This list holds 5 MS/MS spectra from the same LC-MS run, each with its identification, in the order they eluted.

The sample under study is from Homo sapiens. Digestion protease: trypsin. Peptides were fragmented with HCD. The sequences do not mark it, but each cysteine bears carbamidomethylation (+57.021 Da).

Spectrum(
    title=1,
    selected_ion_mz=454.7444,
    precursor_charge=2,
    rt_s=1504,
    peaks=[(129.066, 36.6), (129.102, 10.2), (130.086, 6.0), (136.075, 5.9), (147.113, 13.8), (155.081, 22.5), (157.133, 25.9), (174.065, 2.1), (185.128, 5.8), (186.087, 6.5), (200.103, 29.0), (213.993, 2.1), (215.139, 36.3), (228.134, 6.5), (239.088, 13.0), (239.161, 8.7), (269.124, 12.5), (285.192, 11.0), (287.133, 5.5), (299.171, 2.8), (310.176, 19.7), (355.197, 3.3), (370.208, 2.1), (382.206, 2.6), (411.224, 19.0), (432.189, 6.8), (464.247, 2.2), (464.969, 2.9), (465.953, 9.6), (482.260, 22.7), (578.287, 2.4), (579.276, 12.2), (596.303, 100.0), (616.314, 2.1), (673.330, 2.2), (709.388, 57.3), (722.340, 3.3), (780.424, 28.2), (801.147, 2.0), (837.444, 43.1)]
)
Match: AGAINATYK [99%]
Intensity explained: 79%
Taxon: Homo sapiens
Fragment matches: 147.11 y1; 310.18 y2; 411.22 y3; 482.26 y4; 596.30 y5; 709.39 y6; 355.20 y6^2+; 780.42 y7; 837.44 y8; 129.07 b2; 200.10 b3; 129.10 y1-H2O; 130.09 y1-NH3; 464.25 y4-H2O; 578.29 y5-H2O; 579.28 y5-NH3; 382.21 y7-NH3^2+; 157.13 internal AI-CO; 185.13 internal AI; 186.09 internal NA; 228.13 internal IN; 269.12 internal NAT-H2O; 287.13 internal NAT; 299.17 internal AIN; 370.21 internal AINA; 136.08 Y immonium

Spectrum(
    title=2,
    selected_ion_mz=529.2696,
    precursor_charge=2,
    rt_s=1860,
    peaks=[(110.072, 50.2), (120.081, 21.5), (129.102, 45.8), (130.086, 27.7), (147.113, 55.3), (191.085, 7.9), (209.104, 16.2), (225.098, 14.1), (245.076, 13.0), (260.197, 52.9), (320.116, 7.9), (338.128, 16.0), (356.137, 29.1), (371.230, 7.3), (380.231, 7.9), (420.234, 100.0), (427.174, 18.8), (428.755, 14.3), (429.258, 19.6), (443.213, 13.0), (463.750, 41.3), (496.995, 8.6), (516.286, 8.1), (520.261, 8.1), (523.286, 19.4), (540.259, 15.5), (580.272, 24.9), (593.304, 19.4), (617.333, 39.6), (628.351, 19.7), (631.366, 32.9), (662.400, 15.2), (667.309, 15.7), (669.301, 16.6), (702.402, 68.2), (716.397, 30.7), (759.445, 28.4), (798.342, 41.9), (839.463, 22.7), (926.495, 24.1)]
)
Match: MSHALEEIK [99%]
Intensity explained: 70%
Taxon: Homo sapiens
Fragment matches: 147.11 y1; 260.20 y2; 631.37 y5; 702.40 y6; 839.46 y7; 420.23 y7^2+; 926.50 y8; 463.75 y8^2+; 356.14 b3; 427.17 b4; 540.26 b5; 669.30 b6; 798.34 b7; 129.10 y1-H2O; 130.09 y1-NH3; 371.23 y3-H2O; 338.13 b3-H2O; 191.09 a2; 520.26 precursor-H2O^2+; 209.10 internal HA; 225.10 internal SH; 443.21 internal ALEE; 110.07 H immonium

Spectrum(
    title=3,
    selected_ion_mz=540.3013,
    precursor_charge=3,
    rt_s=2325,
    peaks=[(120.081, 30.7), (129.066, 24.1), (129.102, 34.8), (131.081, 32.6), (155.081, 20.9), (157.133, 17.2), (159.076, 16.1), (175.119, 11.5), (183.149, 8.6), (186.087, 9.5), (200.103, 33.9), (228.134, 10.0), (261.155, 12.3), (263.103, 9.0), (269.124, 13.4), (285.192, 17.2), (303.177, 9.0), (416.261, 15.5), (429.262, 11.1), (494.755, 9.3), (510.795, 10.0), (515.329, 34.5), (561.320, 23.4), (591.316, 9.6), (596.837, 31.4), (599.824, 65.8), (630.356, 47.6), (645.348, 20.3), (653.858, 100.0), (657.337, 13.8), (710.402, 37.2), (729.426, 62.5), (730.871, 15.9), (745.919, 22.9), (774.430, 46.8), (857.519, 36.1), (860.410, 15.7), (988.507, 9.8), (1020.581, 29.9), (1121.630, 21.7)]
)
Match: AGAINATYKVDVIQR [99%]
Intensity explained: 65%
Taxon: Homo sapiens
Fragment matches: 175.12 y1; 303.18 y2; 416.26 y3; 515.33 y4; 630.36 y5; 729.43 y6; 857.52 y7; 429.26 y7^2+; 1020.58 y8; 510.80 y8^2+; 1121.63 y9; 561.32 y9^2+; 596.84 y10^2+; 653.86 y11^2+; 710.40 y12^2+; 745.92 y13^2+; 774.43 y14^2+; 129.07 b2; 200.10 b3; 645.35 y11-NH3^2+; 186.09 internal NA; 228.13 internal IN

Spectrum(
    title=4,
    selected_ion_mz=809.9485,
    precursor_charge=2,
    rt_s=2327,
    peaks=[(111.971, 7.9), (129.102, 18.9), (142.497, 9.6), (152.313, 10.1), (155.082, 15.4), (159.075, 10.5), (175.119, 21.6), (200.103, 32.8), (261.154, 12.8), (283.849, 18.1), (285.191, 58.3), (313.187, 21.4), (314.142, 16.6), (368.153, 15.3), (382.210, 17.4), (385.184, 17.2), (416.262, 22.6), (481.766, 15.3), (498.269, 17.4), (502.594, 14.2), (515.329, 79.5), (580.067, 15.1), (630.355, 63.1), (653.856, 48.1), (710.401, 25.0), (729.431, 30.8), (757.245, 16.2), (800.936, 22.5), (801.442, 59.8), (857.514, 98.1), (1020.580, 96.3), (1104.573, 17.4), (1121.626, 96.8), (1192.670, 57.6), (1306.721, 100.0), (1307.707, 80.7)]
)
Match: AGAINATYKVDVIQR [99%]
Intensity explained: 76%
Taxon: Homo sapiens
Fragment matches: 175.12 y1; 416.26 y3; 515.33 y4; 630.36 y5; 729.43 y6; 857.51 y7; 1020.58 y8; 1121.63 y9; 1192.67 y10; 1306.72 y11; 653.86 y11^2+; 710.40 y12^2+; 200.10 b3; 313.19 b4; 498.27 b6; 1104.57 b11; 285.19 a4; 800.94 precursor-H2O^2+; 801.44 precursor-NH3^2+

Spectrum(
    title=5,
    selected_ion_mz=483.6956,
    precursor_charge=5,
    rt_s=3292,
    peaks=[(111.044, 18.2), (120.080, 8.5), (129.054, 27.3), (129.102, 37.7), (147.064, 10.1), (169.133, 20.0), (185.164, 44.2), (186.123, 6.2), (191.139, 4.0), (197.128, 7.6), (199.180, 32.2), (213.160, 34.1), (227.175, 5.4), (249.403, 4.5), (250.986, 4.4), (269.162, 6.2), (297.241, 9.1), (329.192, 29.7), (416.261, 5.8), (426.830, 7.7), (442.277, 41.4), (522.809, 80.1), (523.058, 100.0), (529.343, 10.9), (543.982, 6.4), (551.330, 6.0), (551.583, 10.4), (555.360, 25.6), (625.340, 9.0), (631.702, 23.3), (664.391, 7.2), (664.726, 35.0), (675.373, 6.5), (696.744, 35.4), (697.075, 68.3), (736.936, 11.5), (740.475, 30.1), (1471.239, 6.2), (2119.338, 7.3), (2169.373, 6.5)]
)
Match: VLIPVKQYPKFNFVGKLLGPR with an M+1 precursor [90%]
Intensity explained: 44%
Taxon: Homo sapiens
Fragment matches: 329.19 y3; 442.28 y4; 555.36 y5; 740.48 y7; 736.94 y13^2+; 664.39 y17^3+; 696.74 y18^3+; 213.16 b2; 185.16 a2; 120.08 F immonium; 664.73 y17^3+ isotope; 697.08 y18^3+ isotope